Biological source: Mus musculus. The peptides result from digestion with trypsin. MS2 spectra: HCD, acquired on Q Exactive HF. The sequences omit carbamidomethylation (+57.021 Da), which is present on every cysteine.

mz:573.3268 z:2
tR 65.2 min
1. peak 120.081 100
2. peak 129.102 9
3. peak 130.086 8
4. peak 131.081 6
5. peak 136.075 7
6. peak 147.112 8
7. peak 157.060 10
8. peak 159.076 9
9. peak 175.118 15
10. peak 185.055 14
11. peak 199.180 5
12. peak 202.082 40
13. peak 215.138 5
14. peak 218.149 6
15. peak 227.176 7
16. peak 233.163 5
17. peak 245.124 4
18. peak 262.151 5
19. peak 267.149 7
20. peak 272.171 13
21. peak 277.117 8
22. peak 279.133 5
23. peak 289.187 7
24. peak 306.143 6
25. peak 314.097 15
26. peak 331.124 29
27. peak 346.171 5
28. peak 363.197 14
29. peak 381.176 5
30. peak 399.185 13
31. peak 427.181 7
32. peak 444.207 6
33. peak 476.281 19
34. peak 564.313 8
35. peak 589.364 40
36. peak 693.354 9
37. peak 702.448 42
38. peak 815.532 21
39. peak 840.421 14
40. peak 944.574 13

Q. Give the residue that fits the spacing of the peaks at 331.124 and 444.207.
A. The interval measures 113.083 and matches leucine or isoleucine (L/I), residue mass 113.084.

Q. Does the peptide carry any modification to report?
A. Modifications to report: none.

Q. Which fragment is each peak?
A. 175.118 is y(1) +R | 262.151 is y(2) +S | 363.197 is y(3) +T | 476.281 is y(4) +L | 589.364 is y(5) +L | 702.448 is y(6) +L | 815.532 is y(7) +L | 944.574 is y(8) +E | 202.082 is b(2) +SN | 331.124 is b(3) +E | 444.207 is b(4) +L | 245.124 is y(2)-17 | 346.171 is y(3)-17 | 185.055 is b(2)-17 | 314.097 is b(3)-17 | 427.181 is b(4)-17 | 199.180 is internal-LL-28 | 215.138 is internal-LT | 227.176 is internal-LL

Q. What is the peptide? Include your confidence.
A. SNELLLLTSR
Posterior probability: 0.99
Likely co-fragmented peptide: TGFFEFQAAK [z=2] - 147.112 is y(1) | 159.076 is b(2) | 218.149 is y(2) | 289.187 is y(3) | 306.143 is b(3) | 564.313 is y(5) | 693.354 is y(6) | 840.421 is y(7)